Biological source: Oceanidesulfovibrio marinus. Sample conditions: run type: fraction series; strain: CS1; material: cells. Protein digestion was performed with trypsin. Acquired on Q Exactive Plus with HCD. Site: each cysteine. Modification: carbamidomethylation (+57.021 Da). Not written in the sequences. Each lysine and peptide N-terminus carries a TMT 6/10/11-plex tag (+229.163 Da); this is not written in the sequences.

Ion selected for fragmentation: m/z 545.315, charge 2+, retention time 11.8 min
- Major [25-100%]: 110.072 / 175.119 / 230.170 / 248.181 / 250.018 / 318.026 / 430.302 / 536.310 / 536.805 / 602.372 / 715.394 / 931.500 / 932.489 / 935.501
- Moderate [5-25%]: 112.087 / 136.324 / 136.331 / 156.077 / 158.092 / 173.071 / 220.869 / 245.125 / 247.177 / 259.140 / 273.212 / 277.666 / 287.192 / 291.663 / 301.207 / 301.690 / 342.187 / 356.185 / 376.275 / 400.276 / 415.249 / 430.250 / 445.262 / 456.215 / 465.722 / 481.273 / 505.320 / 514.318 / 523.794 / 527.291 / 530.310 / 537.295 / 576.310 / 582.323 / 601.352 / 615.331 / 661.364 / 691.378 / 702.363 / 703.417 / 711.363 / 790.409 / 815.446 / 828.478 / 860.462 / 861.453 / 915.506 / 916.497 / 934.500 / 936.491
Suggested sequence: GQVSNLSR
Match confidence: 99%
Molecular formula: C42[13C]4H81N14[15N]O15 | Theoretical neutral mass: 1088.6141 Da | Explained intensity: 35% | Bonds covered: 7 of 7 | From protein: Exodeoxyribonuclease 7 large subunit (xseA, A0A6P1ZFF6) | Organism: Oceanidesulfovibrio marinus | Precursor neutral mass: 1088.615 Da | Residues whose order the peaks leave open: none
Peaks accounted for:
ion	m/z
imm R-17	112.087
y1-17	158.092
y1	175.119
tag ion	230.170
y2-17	245.125
b1	287.192
b2	415.249
b3	514.318
precursor-18^2	536.310
precursor-17^2	536.805
y5	576.310
b4	601.352
b5	715.394
b6	828.478
b7	915.506